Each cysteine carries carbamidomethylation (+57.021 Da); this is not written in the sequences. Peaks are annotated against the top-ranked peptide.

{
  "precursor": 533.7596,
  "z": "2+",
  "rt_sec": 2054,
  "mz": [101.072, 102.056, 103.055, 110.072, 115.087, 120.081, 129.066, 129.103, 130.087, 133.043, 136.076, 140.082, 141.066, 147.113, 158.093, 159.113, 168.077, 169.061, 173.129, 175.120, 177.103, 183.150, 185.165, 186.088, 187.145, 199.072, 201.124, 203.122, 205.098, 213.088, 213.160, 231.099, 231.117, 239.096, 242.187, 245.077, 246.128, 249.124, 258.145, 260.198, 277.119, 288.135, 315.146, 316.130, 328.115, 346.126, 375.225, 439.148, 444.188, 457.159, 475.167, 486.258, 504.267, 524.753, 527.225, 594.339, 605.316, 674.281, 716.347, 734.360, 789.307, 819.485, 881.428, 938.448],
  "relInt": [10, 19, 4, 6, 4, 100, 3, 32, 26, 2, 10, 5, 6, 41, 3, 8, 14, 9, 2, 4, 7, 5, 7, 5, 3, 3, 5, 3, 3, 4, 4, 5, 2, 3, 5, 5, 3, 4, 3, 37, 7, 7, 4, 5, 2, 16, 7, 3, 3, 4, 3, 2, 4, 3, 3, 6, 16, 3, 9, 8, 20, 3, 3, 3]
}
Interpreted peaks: y1 +K (147.113); y2 +I (260.198); y3 +D (375.225); y4 +E (504.267); y5 +T (605.316); y6 +E (734.360); y7 +F (881.428); y8 +G (938.448); b2 +QG (186.088); y1-H2O (129.103); y1-NH3 (130.087); y2-H2O (242.187); y4-H2O (486.258); y6-H2O (716.347); b2-H2O (168.077); b2-NH3 (169.061); b3-H2O (315.146); b3-NH3 (316.130); b4-H2O (444.188); b6-H2O (674.281); b7-H2O (789.307); a1 (101.072); a2 (158.093); parent-H2O^2+ (524.753); internal-GF-CO (177.103); internal-GF (205.098); internal-ET-H2O (213.088); internal-ET (231.099); internal-ED (245.077); internal-FE-CO (249.124); internal-FE (277.119); internal-TED-H2O (328.115); internal-TED (346.126); internal-ETED (475.167); imm E (102.056); imm F (120.081)
Best hit: QGFETEDIK, 0.99
Mods: none; Formula: C46H71N11O18; Error: +6.4 ppm; Backbone bonds with an ion: 8 of 8; Neutral mass: 1065.505 Da; Cleavage: one end was not made by the enzyme; Stretches of unproven order: none

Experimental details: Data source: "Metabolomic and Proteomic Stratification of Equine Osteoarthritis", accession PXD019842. Sample from Equus caballus. Conditions of this sample: material: synovial fluid; extract: ProteoMiner depleted. Protein cleavage by trypsin. For these measurements the instrument was Q Exactive.